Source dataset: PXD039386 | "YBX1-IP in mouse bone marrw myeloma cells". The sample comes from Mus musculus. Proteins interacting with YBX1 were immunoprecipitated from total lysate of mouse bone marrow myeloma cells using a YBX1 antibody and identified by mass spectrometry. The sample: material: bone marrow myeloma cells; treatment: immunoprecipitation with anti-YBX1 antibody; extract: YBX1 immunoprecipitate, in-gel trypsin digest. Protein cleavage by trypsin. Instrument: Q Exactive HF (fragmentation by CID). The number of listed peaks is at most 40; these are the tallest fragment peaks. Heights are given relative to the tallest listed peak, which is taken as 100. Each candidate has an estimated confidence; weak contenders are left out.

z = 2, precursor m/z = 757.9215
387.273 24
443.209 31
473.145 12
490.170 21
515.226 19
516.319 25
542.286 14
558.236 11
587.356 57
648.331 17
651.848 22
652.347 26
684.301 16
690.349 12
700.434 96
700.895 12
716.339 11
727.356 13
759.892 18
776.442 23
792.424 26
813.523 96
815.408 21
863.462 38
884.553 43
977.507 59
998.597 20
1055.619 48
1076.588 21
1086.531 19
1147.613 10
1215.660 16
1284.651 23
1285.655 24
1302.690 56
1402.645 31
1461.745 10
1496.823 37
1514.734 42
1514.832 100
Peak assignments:
- y3, 387.273
- y4, 516.319
- y5, 587.356
- y12++, 651.848
- y12++ M+1, 652.347
- b7-H2O, 684.301
- y6, 700.434
- y7, 813.523
- b8, 815.408
- y8, 884.553
- y9, 998.597
- y10, 1055.619
- y11, 1215.660
- y12-H2O, 1284.651
- y12-NH3, 1285.655
- y12, 1302.690
- p, 1514.832
Best candidate: IVSC[+57.0215]GNAIIAEVLR, confident
Molecular formula: C65H115N19O20S | Calculated monoisotopic mass: 1513.8286 Da | Precursor mass error: -0.1 ppm | Intensity explained: 59% | Backbone bonds with an ion: 10 of 13 | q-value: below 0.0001 | Taxon: Mus musculus | Observed mass: 1513.828 Da | Residues the ladder does not order: I1-V2, V12-R14